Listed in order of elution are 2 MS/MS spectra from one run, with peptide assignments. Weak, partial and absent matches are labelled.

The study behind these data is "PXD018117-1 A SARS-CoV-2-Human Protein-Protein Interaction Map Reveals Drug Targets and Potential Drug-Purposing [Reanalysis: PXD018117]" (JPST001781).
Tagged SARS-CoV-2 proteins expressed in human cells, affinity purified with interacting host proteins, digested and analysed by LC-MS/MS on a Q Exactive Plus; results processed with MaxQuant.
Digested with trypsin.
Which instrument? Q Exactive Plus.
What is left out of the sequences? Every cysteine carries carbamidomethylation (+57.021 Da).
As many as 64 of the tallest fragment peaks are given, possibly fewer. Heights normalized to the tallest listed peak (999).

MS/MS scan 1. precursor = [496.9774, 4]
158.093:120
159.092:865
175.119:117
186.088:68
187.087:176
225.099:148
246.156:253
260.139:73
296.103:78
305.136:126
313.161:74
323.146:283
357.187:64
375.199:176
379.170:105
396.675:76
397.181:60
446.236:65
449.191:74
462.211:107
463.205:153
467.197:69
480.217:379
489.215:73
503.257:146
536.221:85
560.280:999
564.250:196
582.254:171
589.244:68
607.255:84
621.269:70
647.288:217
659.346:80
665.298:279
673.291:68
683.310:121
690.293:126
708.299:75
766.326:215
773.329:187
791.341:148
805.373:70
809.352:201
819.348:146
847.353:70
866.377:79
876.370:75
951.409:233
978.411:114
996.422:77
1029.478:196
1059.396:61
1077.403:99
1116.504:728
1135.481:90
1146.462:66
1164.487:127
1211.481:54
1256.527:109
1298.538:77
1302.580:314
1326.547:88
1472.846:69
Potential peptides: none found

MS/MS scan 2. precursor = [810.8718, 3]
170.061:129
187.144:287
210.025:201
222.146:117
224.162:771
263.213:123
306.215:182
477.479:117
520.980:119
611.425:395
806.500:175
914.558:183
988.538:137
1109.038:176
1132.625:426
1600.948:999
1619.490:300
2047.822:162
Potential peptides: no peptide assigned